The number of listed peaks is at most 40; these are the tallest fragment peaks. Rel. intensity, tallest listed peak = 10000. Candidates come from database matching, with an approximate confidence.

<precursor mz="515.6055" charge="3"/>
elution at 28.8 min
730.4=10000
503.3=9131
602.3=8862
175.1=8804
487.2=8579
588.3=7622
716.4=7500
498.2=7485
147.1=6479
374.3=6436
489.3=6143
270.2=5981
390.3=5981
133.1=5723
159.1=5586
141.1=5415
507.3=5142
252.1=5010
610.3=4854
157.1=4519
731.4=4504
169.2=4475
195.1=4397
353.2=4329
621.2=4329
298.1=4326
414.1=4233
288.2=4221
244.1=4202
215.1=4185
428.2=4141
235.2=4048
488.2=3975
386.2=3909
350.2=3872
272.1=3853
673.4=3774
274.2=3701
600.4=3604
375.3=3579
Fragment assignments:
mz,ion
147.1,y1
390.3,y3
503.3,y4
602.3,y5
673.4,y6
730.4,y7
610.3,y12++
169.2,b2
270.2,b3
414.1,b5
141.1,a2
731.4,y7 13C
Likeliest peptide: PATGSESNAGAVISRK (confident)
Modified residues: none
Formula: C63H109N21O24
Monoisotopic mass: 1543.7954 Da
Bonds covered: 10 of 15
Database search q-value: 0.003
From protein: NADPH-dependent aldehyde reductase YqhD (yqhD, Q46856)
Residues: 140-155
Protein's organism: Escherichia coli
Precursor neutral mass: 1543.795 Da
Termini: one end was not made by the enzyme
Stretches of unproven order: P1-A2, E6-A9, S14-R15

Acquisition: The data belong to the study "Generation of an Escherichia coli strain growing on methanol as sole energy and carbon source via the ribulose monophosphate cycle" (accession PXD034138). The sample was sourced from Escherichia coli. The sample was digested using trypsin. Acquisition was done on Orbitrap Fusion Lumos. MS2 resolution: low (0.5 m/z tolerance).